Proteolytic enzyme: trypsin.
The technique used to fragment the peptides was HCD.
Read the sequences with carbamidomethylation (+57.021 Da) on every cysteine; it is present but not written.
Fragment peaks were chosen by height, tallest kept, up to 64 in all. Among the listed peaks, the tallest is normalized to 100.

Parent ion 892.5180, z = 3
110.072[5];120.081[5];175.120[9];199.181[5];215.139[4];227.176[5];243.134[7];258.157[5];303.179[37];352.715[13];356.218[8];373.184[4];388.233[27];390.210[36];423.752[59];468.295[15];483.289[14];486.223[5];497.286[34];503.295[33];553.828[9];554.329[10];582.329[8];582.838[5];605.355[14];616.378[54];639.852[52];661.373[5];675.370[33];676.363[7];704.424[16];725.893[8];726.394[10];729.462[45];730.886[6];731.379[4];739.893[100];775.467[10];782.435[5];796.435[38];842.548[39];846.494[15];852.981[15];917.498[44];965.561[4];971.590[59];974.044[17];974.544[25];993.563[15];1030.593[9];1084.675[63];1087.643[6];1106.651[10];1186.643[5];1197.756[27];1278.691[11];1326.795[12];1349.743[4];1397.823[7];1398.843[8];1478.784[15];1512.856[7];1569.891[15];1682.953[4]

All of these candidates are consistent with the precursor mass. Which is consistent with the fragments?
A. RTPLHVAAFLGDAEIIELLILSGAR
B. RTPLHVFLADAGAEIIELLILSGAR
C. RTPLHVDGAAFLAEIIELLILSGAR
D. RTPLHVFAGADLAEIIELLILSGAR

Pick A, RTPLHVAAFLGDAEIIELLILSGAR. The counts of b and y ions that match are 39 for A, 28 for B, 28 for C and 28 for D.

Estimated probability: 99%
Peak annotations:
110.072  Imm-H
120.081  Imm-F
175.120  y1
199.181  int II-CO
215.139  int EI-CO
227.176  int II
243.134  int EI
258.157  b2
303.179  y3
352.715  b6^2
356.218  int EII
373.184  y4-NH3
388.233  b7^2
390.210  y4
423.752  b8^2
468.295  b4
497.286  b9^2
503.295  y5
553.828  b10^2
554.329  b10^2 iso1
605.355  b5
616.378  y6
639.852  b12^2
675.370  b13^2
704.424  b6
729.462  y7
730.886  b14-H2O^2
731.379  b14-NH3^2
739.893  b14^2
775.467  b7
796.435  b15^2
842.548  y8
846.494  b8
852.981  b16^2
917.498  b17^2
971.590  y9
974.044  b18^2
974.544  b18^2 iso1
993.563  b9
1030.593  b19^2
1084.675  y10
1106.651  b10
1197.756  y11
1278.691  b12
1326.795  y12
1349.743  b13
1397.823  y13
1478.784  b14
1512.856  y14
1569.891  y15
1682.953  y16